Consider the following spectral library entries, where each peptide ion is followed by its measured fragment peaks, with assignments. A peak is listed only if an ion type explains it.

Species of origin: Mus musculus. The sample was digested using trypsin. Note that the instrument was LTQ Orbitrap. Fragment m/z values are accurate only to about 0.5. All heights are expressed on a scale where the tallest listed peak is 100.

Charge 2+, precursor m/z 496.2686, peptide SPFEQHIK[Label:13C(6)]
{"mz": 185.19, "int": 8} [b2+]
{"mz": 314.22, "int": 8} [b3-H2O+]
{"mz": 332.23, "int": 9} [b3+]
{"mz": 403.33, "int": 15} [y3+]
{"mz": 404.39, "int": 72} [y6++]
{"mz": 452.73, "int": 49} [y7++]
{"mz": 461.18, "int": 16} [b4+]
{"mz": 487.21, "int": 100} [p-H2O++]
{"mz": 513.34, "int": 7} [y4-H2O+]
{"mz": 531.34, "int": 21} [y4+]
{"mz": 660.40, "int": 35} [y5+]
{"mz": 661.34, "int": 6} [y5+ iso1]
{"mz": 726.36, "int": 13} [b6+]
{"mz": 727.45, "int": 5} [b6+ iso1]
{"mz": 807.41, "int": 48} [y6+]
{"mz": 808.43, "int": 17} [y6+ iso1]
{"mz": 839.40, "int": 43} [b7+]
{"mz": 840.48, "int": 12} [b7+ iso1]
Posterior probability: 99%

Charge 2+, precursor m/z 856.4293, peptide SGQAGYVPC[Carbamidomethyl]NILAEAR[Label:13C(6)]
{"mz": 383.15, "int": 1} [b5-H2O+]
{"mz": 452.38, "int": 2} [y4+]
{"mz": 546.17, "int": 7} [b6-H2O+]
{"mz": 645.23, "int": 12} [b7-H2O+]
{"mz": 663.28, "int": 21} [b7+]
{"mz": 664.21, "int": 2} [b7+ iso1]
{"mz": 784.43, "int": 3} [y14++]
{"mz": 1049.49, "int": 100} [y9+]
{"mz": 1147.43, "int": 3} [b11+]
{"mz": 1148.60, "int": 24} [y10+]
{"mz": 1260.57, "int": 2} [b12+]
{"mz": 1331.63, "int": 2} [b13+]
{"mz": 1368.70, "int": 4} [y12+]
{"mz": 1531.74, "int": 2} [b15+]
Posterior probability: 99%

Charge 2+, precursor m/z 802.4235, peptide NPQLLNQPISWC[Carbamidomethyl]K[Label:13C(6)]
{"mz": 313.21, "int": 27} [y2+]
{"mz": 499.27, "int": 31} [y3+]
{"mz": 549.25, "int": 32} [b5-NH3+]
{"mz": 566.25, "int": 17} [b5+]
{"mz": 586.22, "int": 83} [y4+]
{"mz": 680.36, "int": 19} [b6+]
{"mz": 696.78, "int": 22} [y11++]
{"mz": 745.26, "int": 69} [y12++]
{"mz": 793.37, "int": 25} [p-H2O++]
{"mz": 907.40, "int": 15} [y7-NH3+]
{"mz": 924.37, "int": 24} [y7+]
{"mz": 1001.46, "int": 20} [b9-NH3+]
{"mz": 1018.47, "int": 28} [b9+]
{"mz": 1038.32, "int": 100} [y8+]
{"mz": 1105.53, "int": 13} [b10+]
{"mz": 1151.51, "int": 48} [y9+]
{"mz": 1264.54, "int": 62} [y10+]
{"mz": 1274.55, "int": 12} [b11-NH3+]
Posterior probability: 99%

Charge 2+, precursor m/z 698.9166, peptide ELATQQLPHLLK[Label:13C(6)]
{"mz": 379.27, "int": 6} [y3+]
{"mz": 542.20, "int": 11} [y9++]
{"mz": 577.76, "int": 11} [y10++]
{"mz": 595.27, "int": 3} [y5-H2O+]
{"mz": 613.20, "int": 39} [y5+]
{"mz": 614.31, "int": 8} [y5+ iso1]
{"mz": 653.19, "int": 7} [b6-H2O+]
{"mz": 689.87, "int": 100} [p-H2O++]
{"mz": 726.36, "int": 11} [y6+]
{"mz": 727.44, "int": 3} [y6+ iso1]
{"mz": 766.20, "int": 15} [b7-H2O+]
{"mz": 854.39, "int": 8} [y7+]
{"mz": 855.26, "int": 3} [y7+ iso1]
{"mz": 982.36, "int": 4} [y8+]
{"mz": 983.21, "int": 3} [y8+ iso1]
{"mz": 1083.44, "int": 5} [y9+]
{"mz": 1113.58, "int": 2} [b10-H2O+]
{"mz": 1131.51, "int": 5} [b10+]
{"mz": 1132.36, "int": 2} [b10+ iso1]
{"mz": 1154.48, "int": 2} [y10+]
{"mz": 1226.53, "int": 5} [b11-H2O+]
{"mz": 1244.49, "int": 6} [b11+]
{"mz": 1245.42, "int": 3} [b11+ iso1]
Posterior probability: 99%

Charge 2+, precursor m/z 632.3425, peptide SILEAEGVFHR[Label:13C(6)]
{"mz": 411.38, "int": 3} [y7++]
{"mz": 465.40, "int": 12} [y3+]
{"mz": 496.24, "int": 4} [b5-H2O+]
{"mz": 588.87, "int": 24} [y10++]
{"mz": 621.60, "int": 19} [y5+]
{"mz": 623.07, "int": 100} [p-H2O++]
{"mz": 750.45, "int": 14} [y6+]
{"mz": 781.43, "int": 3} [b8-H2O+]
{"mz": 821.49, "int": 28} [y7+]
{"mz": 822.52, "int": 4} [y7+ iso1]
{"mz": 950.58, "int": 13} [y8+]
{"mz": 1063.56, "int": 10} [y9+]
{"mz": 1083.54, "int": 6} [b10+]
Posterior probability: 99%

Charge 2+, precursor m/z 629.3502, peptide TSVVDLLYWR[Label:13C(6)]
{"mz": 270.26, "int": 5} [b3-H2O+]
{"mz": 367.29, "int": 20} [y2+]
{"mz": 530.23, "int": 50} [y3+]
{"mz": 535.43, "int": 8} [y8++]
{"mz": 620.19, "int": 100} [p-H2O++]
{"mz": 643.39, "int": 18} [y4+]
{"mz": 728.33, "int": 18} [b7+]
{"mz": 756.44, "int": 12} [y5+]
{"mz": 871.52, "int": 24} [y6+]
{"mz": 873.48, "int": 5} [b8-H2O+]
{"mz": 970.62, "int": 32} [y7+]
{"mz": 1069.64, "int": 15} [y8+]
Posterior probability: 99%